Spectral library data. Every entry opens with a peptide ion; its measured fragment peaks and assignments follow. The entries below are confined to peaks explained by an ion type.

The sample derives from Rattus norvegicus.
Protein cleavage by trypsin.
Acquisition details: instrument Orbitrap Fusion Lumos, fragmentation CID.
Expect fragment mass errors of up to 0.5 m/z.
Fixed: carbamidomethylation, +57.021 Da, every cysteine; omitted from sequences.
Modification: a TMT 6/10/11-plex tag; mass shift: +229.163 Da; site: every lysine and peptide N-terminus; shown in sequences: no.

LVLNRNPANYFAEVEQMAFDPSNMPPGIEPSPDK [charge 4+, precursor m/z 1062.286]
    376.40  6 (y1)
    386.92  8 (y5^2)
    588.39  6 (y3)
    633.38  50 (y10^2)
    693.14  3 (b10^2)
    699.10  7 (y11^2)
    766.65  5 (b11^2)
    772.44  32 (y5)
    773.45  10 (y5 13C)
    802.21  6 (b12^2)
    866.71  8 (b13^2)
    883.50  11 (y6-18)
    901.57  25 (y6)
    902.48  7 (y6 13C)
    916.00  15 (b14^2)
    979.28  5 (y16^2)
    1110.15  9 (b17^2)
    1145.91  21 (b18^2)
    1168.74  6 (y9)
    1169.72  4 (y9 13C)
    1219.42  40 (b19^2)
    1265.75  33 (y10)
    1266.78  23 (y10 13C)
    1277.04  57 (b20^2)
    1491.65  100 (b24^2)
    1673.71  9 (b28^2)
    1738.30  16 (b29^2)
Assignment confidence: very high